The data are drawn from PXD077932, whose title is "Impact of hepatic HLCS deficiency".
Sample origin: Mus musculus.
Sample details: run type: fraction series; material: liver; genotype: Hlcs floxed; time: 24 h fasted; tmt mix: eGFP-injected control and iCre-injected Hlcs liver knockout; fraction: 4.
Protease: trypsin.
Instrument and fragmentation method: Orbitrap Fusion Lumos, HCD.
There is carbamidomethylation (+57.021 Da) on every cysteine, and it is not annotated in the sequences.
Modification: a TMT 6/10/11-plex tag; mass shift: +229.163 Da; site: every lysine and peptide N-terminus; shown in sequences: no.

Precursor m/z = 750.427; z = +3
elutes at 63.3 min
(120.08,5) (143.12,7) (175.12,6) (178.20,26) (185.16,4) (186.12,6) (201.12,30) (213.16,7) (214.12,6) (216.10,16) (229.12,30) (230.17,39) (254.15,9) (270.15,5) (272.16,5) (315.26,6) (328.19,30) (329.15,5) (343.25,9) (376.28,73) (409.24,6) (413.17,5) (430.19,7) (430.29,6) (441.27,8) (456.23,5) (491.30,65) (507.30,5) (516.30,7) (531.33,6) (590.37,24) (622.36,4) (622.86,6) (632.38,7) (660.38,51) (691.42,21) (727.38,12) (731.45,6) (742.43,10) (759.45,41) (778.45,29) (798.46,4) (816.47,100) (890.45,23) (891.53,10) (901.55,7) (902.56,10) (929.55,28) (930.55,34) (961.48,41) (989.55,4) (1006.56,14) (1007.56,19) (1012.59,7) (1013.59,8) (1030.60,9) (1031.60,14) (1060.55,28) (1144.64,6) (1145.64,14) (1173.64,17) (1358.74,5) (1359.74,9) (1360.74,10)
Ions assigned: {"NV-CO internal": 186.12, "LS internal": 201.12, "NV internal": 214.12, "TN internal": 216.10, "EV internal": 229.12, "whole tag": 230.17, "GIT-H2O internal": 254.15, "GIT internal": 272.16, "a1+": 315.26, "VDL internal": 328.19, "NVD internal": 329.15, "b1+": 343.25, "y1+": 376.28, "TNVD internal": 430.19, "b2+": 430.29, "y2+": 491.30, "b3+": 531.33, "y3+": 590.37, "a4+": 632.38, "b4+": 660.38, "y4+": 691.42, "a5+": 731.45, "b5+": 759.45, "y5+": 778.45, "b6-H2O+": 798.46, "b6+": 816.47, "y6+": 891.53, "a7+": 901.55, "b7+": 929.55, "y7+": 1006.56, "b8-H2O+": 1012.59, "b8-H2O+ iso1": 1013.59, "b8+": 1030.60, "b9+": 1144.64, "b11+": 1358.74, "b11+ iso1": 1359.74, "b11+ iso2": 1360.74}
Shortlist:
- ISTEVGITNVDLSTVDK | 0.99
Modified residues: only the fixed ones
Molecular formula: C92[13C]8H171N21[15N]2O34
Calculated mass: 2248.2568 Da
Bonds covered: 16 of 16
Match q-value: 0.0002
From protein: Dolichyl-diphosphooligosaccharide--protein glycosyltransferase subunit 2 (Rpn2, Q9DBG6)
Protein positions: 369-385
Order not fixed by the main ion series: none